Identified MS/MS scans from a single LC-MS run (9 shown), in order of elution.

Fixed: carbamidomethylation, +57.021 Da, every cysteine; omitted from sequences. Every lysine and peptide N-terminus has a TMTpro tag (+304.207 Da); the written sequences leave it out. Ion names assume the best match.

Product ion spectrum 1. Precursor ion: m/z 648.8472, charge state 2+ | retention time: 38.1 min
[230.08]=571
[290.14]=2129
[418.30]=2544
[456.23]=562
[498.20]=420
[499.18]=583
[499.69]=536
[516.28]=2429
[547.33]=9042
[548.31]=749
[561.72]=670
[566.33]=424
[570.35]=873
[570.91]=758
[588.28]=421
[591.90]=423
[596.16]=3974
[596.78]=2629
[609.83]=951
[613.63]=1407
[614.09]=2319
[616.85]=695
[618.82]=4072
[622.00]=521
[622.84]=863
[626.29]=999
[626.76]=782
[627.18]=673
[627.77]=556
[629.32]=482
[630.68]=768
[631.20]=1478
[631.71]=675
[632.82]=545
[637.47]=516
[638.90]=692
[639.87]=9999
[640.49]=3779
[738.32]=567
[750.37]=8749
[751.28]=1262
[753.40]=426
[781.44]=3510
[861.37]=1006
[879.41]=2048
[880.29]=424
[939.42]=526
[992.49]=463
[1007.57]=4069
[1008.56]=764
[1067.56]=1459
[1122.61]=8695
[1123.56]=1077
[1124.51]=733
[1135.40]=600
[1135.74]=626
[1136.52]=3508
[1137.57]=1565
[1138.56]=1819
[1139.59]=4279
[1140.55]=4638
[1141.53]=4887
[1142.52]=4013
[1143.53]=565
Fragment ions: 290.14 y2 +DR | 516.28 y4 +PE | 750.37 y6 +PH | 879.41 y7 +E | 418.30 b1 +L | 547.33 b2 +E | 781.44 b4 +PH | 1007.57 b6 +PE | 1122.61 b7 +D | 498.20 y4-H2O | 499.18 y4-NH3 | 861.37 y7-H2O | 626.29 b3-H2O | 639.87 prec-H2O++ | 548.31 b2 M+1 | 751.28 y6 M+1 | 880.29 y7 M+1 | 1008.56 b6 M+1 | 1123.56 b7 M+1
Best match: LEPHPEDR - 0.98
Share of listed intensity explained: 48%
Cleavages seen: 5 of 7
Precursor neutral mass: 1295.680 Da

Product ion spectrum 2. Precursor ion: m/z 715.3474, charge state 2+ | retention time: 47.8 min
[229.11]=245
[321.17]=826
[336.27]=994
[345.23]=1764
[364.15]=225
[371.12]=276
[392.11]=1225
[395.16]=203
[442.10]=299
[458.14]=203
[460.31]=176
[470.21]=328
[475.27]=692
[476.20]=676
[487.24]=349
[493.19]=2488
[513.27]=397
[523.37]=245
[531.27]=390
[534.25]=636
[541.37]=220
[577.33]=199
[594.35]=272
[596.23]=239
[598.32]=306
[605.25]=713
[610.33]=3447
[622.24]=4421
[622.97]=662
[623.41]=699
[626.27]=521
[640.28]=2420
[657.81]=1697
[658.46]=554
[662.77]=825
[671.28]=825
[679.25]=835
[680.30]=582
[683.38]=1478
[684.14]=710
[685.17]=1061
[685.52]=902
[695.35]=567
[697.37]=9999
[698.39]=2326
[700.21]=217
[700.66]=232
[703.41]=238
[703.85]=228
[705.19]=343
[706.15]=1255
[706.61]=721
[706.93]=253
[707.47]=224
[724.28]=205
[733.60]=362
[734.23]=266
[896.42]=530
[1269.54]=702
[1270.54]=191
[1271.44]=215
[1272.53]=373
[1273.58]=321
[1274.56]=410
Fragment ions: 896.42 y8 | 534.25 b2 +ND | 605.25 b3 +A | 734.23 b4 +E | 679.25 y6-NH3 | 577.33 a3
Best match: NDAESFASER - 0.90
Share of listed intensity explained: 6%
Cleavages seen: 3 of 9
Precursor neutral mass: 1428.680 Da

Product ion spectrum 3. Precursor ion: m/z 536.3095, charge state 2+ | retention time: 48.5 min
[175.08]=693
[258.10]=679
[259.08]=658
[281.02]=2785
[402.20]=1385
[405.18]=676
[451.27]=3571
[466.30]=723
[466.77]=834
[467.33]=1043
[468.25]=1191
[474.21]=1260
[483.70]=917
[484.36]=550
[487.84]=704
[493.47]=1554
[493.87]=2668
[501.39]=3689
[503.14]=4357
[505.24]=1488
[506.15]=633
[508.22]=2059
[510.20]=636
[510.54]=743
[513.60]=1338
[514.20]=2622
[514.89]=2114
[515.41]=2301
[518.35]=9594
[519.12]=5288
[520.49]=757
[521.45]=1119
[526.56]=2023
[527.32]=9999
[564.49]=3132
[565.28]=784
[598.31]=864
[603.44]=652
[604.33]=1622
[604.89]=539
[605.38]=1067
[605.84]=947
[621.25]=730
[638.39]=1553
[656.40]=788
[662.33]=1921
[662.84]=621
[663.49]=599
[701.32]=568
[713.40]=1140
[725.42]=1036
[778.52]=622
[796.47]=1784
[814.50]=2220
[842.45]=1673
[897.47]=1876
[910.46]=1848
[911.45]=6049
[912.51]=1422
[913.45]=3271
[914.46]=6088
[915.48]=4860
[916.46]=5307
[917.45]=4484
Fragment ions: 175.08 y1 +R | 604.33 y6 | 468.25 b1 +Y | 638.39 b3 +GL | 725.42 b4 +S | 796.47 b5 +A | 897.47 b6 +T | 258.10 y2-H2O | 778.52 b5-H2O | 527.32 prec-H2O++
Best match: YGLSATR - 0.90
Share of listed intensity explained: 16%
Cleavages seen: 5 of 6
Precursor neutral mass: 1070.604 Da

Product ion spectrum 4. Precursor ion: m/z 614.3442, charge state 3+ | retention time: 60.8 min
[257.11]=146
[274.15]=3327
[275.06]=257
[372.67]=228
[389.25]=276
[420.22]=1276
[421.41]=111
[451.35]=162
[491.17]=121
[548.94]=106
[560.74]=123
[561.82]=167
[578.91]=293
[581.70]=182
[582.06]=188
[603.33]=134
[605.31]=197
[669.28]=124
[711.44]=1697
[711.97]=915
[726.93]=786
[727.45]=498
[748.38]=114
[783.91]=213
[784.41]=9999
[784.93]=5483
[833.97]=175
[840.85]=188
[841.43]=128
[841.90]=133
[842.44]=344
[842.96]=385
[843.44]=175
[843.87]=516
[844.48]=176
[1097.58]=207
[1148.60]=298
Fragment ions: 274.15 y2 +VR | 389.25 y3 +D | 1097.58 y10 | 711.44 y13++ +APR | 420.22 b1 +D | 372.67 b4++ +APR | 726.93 b11++ | 784.41 b12++ +D | 421.41 b1 M+1
Best match: DAPRPLAAQLDDVR - 0.99
Share of listed intensity explained: 60%
Cleavages seen: 4 of 13
Precursor neutral mass: 1840.011 Da

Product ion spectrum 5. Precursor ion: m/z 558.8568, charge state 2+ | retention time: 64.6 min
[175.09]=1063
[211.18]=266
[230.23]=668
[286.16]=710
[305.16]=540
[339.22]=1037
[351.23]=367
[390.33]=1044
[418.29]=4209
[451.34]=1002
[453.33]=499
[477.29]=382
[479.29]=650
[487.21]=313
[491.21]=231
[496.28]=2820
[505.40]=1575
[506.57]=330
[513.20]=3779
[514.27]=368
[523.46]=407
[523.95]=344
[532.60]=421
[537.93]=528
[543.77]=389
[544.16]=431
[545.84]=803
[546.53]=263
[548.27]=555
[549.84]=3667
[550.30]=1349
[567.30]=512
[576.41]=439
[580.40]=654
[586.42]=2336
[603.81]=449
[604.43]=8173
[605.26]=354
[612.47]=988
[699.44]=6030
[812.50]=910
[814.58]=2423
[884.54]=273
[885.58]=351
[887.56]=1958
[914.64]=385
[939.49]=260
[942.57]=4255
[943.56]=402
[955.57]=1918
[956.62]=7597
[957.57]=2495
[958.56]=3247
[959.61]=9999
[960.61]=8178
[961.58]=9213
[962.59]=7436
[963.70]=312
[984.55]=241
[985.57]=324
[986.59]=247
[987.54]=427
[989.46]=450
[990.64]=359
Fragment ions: 175.09 y1 +R | 513.20 y4 +PLQ | 612.47 y5 +V | 699.44 y6 +S | 418.29 b1 +L | 505.40 b2 +S | 604.43 b3 +V | 814.58 b5 +PL | 942.57 b6 +Q | 286.16 y2-NH3 | 496.28 y4-NH3 | 586.42 b3-H2O | 390.33 a1 | 477.29 a2 | 576.41 a3 | 914.64 a6 | 549.84 prec-H2O++ | 506.57 b2 M+1 | 514.27 y4 M+1 | 605.26 b3 M+1 | 943.56 b6 M+1
Best match: LSVPLQR - 0.99
Share of listed intensity explained: 40%
Cleavages seen: 5 of 6
Precursor neutral mass: 1115.699 Da

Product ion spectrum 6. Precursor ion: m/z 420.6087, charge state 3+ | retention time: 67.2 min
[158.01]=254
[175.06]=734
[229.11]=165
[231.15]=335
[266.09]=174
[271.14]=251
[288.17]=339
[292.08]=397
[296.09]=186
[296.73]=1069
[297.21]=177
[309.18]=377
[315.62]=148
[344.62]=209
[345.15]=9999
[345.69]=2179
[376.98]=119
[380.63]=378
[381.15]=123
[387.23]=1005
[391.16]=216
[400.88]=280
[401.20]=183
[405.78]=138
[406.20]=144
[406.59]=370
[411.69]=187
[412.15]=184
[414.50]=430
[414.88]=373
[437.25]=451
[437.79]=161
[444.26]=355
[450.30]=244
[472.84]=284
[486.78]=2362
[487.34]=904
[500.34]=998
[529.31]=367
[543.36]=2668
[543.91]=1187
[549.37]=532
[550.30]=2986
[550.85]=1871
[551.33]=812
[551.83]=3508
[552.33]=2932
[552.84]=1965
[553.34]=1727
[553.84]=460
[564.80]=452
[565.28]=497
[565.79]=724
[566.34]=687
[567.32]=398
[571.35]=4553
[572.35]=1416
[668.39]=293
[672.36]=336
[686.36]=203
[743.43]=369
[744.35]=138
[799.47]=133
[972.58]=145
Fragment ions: 175.06 y1 +R | 288.17 y2 +L | 387.23 y3 +V | 500.34 y4 +L | 571.35 y5 +A | 686.36 y6 +D | 799.47 y7 +L | 231.15 b1++ +R | 345.15 b3++ +LD | 380.63 b4++ +A | 437.25 b5++ +L | 972.58 b6 +V | 486.78 b6++ | 543.36 b7++ +L | 158.01 y1-NH3 | 271.14 y2-NH3 | 668.39 y6-H2O | 672.36 b3-NH3 | 743.43 b4-NH3 | 572.35 y5 M+1 | 744.35 b4-NH3 M+1
Best match: RLDALVLR - 0.99
Share of listed intensity explained: 47%
Cleavages seen: 7 of 7
Precursor neutral mass: 1258.804 Da

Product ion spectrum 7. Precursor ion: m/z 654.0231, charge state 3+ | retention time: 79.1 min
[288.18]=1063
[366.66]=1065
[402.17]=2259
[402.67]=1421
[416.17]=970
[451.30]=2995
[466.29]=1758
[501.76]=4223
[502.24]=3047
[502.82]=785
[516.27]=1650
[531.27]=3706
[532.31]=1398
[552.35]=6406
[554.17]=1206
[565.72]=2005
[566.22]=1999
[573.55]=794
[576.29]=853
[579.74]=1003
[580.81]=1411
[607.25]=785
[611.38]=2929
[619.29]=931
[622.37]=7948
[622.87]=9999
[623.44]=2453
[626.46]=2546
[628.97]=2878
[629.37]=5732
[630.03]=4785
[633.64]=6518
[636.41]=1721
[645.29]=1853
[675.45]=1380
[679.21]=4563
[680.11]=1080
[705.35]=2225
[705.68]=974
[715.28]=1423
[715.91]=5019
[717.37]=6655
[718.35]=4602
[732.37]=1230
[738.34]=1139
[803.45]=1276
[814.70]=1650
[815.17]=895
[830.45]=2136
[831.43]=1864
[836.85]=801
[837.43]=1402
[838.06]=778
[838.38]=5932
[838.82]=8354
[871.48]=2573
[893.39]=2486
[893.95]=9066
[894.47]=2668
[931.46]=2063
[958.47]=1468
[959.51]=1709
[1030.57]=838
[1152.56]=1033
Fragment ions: 288.18 y2 +IR | 416.17 y3 +Q | 531.27 y4 +D | 717.37 y5 +W | 830.45 y6 +I | 958.47 y7 +Q | 579.74 y9++ +QA | 576.29 b3 +GVD | 675.45 b4 +V | 732.37 b5 +G | 803.45 b6 +A | 931.46 b7 +Q | 466.29 b7++ | 501.76 b8++ +A | 565.72 b9++ +Q | 622.37 b10++ +I | 837.43 b13++ +WDQ | 893.95 b14++ +I | 532.31 y4 M+1
Best match: GVDVGAQAQIWDQIR - 0.90
Share of listed intensity explained: 30%
Cleavages seen: 12 of 14
Precursor neutral mass: 1959.047 Da

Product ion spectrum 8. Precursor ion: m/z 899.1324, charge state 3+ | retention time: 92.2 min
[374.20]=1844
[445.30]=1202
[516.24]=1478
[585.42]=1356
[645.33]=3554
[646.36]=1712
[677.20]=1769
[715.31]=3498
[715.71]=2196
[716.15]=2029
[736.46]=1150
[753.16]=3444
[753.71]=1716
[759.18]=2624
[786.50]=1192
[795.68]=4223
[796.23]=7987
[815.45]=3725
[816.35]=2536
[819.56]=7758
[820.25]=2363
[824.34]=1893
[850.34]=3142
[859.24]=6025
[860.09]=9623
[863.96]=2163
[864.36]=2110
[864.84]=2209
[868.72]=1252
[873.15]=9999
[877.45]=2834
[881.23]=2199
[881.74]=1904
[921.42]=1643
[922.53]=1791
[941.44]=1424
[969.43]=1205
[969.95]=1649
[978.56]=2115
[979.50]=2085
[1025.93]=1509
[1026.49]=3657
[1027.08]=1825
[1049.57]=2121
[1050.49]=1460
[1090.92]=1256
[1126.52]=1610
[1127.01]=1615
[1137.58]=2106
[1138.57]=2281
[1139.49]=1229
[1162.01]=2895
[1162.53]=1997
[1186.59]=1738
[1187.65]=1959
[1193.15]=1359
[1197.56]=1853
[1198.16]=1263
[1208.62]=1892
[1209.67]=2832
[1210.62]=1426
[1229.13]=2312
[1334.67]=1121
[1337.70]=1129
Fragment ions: 374.20 y3 +AQR | 445.30 y4 +A | 516.24 y5 +A | 645.33 y6 +E | 815.45 y8 +GI | 978.56 y9 +Y | 1049.57 y10 +A | 922.53 b5 | 1186.59 b7 +TY | 824.34 b11++ | 859.24 b12++ +A | 969.43 b14++ +YG | 1026.49 b15++ +I | 1090.92 b16++ +E | 850.34 b12-H2O++ | 646.36 y6 M+1 | 816.35 y8 M+1 | 1050.49 y10 M+1
Best match: NYLNITYFGQQAYGIEAAAQR - 0.90
Share of listed intensity explained: 26%
Cleavages seen: 10 of 20
Precursor neutral mass: 2694.375 Da

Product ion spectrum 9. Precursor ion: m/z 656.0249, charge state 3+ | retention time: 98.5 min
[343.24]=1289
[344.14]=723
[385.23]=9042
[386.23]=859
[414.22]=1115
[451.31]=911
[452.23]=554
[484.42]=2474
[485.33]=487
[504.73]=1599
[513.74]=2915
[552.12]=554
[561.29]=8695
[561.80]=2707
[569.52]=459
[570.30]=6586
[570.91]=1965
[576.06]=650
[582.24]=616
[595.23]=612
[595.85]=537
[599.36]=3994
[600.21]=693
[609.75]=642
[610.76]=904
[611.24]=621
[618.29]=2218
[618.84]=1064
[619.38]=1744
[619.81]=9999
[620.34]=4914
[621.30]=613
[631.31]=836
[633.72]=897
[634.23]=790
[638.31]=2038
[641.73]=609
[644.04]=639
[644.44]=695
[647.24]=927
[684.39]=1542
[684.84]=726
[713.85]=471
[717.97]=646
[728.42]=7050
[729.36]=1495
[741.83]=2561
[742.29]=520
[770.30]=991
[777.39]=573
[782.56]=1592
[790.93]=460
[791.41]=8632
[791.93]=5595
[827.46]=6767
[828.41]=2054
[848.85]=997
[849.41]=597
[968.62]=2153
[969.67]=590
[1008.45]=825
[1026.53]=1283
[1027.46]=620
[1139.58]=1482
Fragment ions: 385.23 y3 +PLR | 484.42 y4 +V | 599.36 y5 +D | 728.42 y6 +E | 827.46 y7 +V | 414.22 y7++ | 638.31 b2 +WF | 1026.53 b6 | 513.74 b6++ | 1139.58 b7 +L | 570.30 b7++ | 619.81 b8++ +V | 684.39 b9++ +E | 741.83 b10++ +D | 791.41 b11++ +V | 582.24 y5-NH3 | 1008.45 b6-H2O | 561.29 b7-H2O++ | 782.56 b11-H2O++ | 386.23 y3 M+1 | 485.33 y4 M+1 | 600.21 y5 M+1 | 729.36 y6 M+1 | 828.41 y7 M+1 | 1027.46 b6 M+1
Best match: WFTADTLVEDVPLR - 0.99
Share of listed intensity explained: 65%
Cleavages seen: 7 of 13
Precursor neutral mass: 1965.053 Da

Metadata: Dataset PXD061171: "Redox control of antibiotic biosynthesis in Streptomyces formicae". The sample was prepared from Streptomyces formicae. Sample details: material: whole-cell biomass; medium: SFM agar; time: 5 days growth. Enzymatic digestion was performed using trypsin. Fragmentation was carried out by CID, with Orbitrap Eclipse as the instrument. Low-resolution MS/MS; allow 0.5 m/z on fragment masses.